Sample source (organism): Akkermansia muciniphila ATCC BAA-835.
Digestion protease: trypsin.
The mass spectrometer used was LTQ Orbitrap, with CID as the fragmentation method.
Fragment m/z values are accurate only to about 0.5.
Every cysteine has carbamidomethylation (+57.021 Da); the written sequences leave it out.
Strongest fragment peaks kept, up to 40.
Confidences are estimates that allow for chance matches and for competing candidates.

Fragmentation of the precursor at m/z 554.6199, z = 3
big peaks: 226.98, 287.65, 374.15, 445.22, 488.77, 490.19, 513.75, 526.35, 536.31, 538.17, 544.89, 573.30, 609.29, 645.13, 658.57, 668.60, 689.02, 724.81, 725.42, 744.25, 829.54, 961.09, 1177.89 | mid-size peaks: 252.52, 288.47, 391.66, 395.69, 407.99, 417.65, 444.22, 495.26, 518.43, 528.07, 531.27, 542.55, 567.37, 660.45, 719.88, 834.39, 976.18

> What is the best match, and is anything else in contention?
KASCDPGLFLQAAQR (confidence 0.99)

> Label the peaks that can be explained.
374.15: y3
445.22: y4
573.30: y5
417.65: y7++
829.54: b8
488.77: b9++
609.29: b11++
645.13: b12++
744.25: b14++

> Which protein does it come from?
Chaperone protein ClpB (clpB, B2UQD4), residues 51 to 65.

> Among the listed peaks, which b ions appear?
b8, b9, b11, b12 and b14.

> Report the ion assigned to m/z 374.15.
mz=374.15; ion=y3; description=the last 3 residues (AQR), charge 1+